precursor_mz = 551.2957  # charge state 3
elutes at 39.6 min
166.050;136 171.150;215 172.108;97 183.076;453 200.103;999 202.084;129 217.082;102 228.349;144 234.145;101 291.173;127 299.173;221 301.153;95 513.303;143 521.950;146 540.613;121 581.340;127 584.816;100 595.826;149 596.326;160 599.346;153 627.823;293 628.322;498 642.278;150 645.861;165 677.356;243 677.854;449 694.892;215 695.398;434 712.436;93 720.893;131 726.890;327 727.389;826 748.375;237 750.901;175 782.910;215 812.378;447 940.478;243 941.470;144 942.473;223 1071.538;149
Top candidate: AQVVSNLKGISM[Oxidation]SSSK [0.90]
Modified residues: oxidation on M12 | Explained intensity: 44% | Backbone bonds with an ion: 7 of 15 | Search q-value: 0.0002 | Protein: Talin-1 (Tln1, P26039) | Residues: 1299-1314 | Neutral mass: 1650.865 Da | Order taken from the database: A1-Q2, S5-L7, G9-I10, S11-S14, S15-K16
Ions assigned:
a2	172.108
b2-NH3	183.076
b2	200.103
y2	234.145
b3	299.173
VSN internal	301.153
y12-CH4SO++	595.826
y12-CH4SO++ 13C	596.326
y12++	627.823
y6	642.278
y13++	677.356
y14-CH4SO++	694.892
y14++	726.890
y8	812.378
y9	940.478

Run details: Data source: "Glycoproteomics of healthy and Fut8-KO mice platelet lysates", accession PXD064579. Source species: Mus musculus. Recorded for this sample: material: platelet lysate; extract: HILIC glycopeptide enrichment of tryptic peptides. The digesting enzyme was trypsin. Spectra were recorded on Orbitrap Exploris 480 using HCD fragmentation.